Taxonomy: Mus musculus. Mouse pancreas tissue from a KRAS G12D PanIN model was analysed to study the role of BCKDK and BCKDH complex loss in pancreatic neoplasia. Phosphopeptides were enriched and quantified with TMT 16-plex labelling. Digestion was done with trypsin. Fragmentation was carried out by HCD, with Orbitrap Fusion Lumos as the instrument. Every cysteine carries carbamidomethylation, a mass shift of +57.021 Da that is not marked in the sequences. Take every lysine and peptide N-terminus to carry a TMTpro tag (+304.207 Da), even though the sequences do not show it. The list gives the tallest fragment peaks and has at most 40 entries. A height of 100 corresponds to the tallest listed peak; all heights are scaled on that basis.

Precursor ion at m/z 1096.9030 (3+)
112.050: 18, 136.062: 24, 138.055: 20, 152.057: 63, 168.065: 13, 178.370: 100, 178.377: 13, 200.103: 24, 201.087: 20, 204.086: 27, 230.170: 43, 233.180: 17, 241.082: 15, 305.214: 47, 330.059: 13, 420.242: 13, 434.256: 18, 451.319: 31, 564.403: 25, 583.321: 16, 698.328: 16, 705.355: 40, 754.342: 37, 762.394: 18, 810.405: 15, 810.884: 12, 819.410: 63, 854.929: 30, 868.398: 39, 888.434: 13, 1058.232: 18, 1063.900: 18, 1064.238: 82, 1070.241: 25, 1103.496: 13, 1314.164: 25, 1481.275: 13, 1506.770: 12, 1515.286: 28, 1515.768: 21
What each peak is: y1 at 451.319; y2 at 564.403; b1 at 434.256; b4 at 762.394; b5 at 819.410; b6-H3PO4 at 888.434; b16-H3PO4²⁺ at 1314.164; parent-H3PO4³⁺ at 1064.238; tag ion at 305.214
First choice: EAEQGS[Phospho]GEEKEEKEGDLK
Assignment confidence: 0.90
Molecular formula: C112[13C]28H231N26[15N]8O52P
Calculated mass: 3287.6916 Da
Mass error: -1.4 ppm
Explained intensity: 29%
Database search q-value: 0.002
Neutral mass: 3287.687 Da